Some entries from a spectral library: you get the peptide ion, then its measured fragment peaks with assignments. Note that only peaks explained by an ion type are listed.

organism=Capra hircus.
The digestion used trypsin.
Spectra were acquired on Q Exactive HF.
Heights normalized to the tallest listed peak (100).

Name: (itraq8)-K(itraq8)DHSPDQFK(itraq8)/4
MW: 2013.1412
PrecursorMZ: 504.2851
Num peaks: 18
101.07 16 Imm-Q
110.07 73 Imm-H
305.21 18 intact tag
330.54 16 b3 3+
359.55 12 b4 3+
369.26 17 b1 2+
426.77 100 b2 2+
430.24 13 b6 3+
451.32 42 y1
495.30 20 b3 2+
529.81 15 b4-H2O 2+
538.81 8 b4 2+
598.38 12 y2
644.86 7 b6 2+
645.36 9 b6 2+ M+1
709.41 10 y3-NH3
841.47 8 y4
852.54 6 b2
Assignment confidence: strong, 90%

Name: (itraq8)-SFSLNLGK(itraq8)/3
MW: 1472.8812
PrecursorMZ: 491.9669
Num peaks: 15
305.21 25 intact tag
364.25 11 a1
392.24 31 b1
451.31 28 y1
508.34 100 y2
511.31 23 a2
539.31 38 b2
598.35 24 a3
608.33 58 b3-H2O
621.42 16 y3
626.35 36 b3
718.43 15 y4-NH3
721.42 16 b4-H2O
739.43 22 b4
853.47 41 b5
Assignment confidence: very strong, 99%